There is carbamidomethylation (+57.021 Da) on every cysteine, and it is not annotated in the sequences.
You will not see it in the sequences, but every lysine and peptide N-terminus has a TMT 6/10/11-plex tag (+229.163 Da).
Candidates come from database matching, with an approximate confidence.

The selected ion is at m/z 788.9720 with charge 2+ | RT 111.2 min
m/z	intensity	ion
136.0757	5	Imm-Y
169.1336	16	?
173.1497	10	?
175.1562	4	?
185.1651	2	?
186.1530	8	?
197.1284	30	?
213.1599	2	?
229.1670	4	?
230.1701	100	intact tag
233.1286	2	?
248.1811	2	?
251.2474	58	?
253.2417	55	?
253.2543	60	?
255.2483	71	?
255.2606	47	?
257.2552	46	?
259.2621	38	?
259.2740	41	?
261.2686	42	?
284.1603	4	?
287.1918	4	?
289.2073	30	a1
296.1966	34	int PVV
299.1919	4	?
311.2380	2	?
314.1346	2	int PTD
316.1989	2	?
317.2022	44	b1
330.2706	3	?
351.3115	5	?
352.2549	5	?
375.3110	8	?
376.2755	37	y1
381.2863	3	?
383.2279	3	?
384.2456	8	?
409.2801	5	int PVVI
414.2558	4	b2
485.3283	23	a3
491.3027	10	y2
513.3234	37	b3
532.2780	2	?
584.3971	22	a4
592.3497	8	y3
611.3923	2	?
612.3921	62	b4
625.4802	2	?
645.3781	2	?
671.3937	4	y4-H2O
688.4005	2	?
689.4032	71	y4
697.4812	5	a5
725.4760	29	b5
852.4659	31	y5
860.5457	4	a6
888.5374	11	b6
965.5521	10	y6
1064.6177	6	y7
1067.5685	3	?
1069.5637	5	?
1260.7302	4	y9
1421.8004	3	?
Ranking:
#1 SPVVIYPTDK (prob. 99%)
Monoisotopic mass: 1575.9278 Da
Intensity explained: 50%
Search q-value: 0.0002
From protein: acid phosphatase (MGAL_10B093850, A0A8B6HBX2)
Order taken from the database: none

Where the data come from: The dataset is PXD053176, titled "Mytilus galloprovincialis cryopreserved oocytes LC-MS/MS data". Species sampled: Mytilus galloprovincialis. Conditions of this sample: material: oocytes; multiplexed conditions: seawater control, DMSO 1.5 M, ethylene glycol 1.5 M, each cryoprotectant with flash freezing or monitored slow freezing; fraction: 5. Proteins were cut into peptides with trypsin. Spectrometer: LTQ Orbitrap Elite.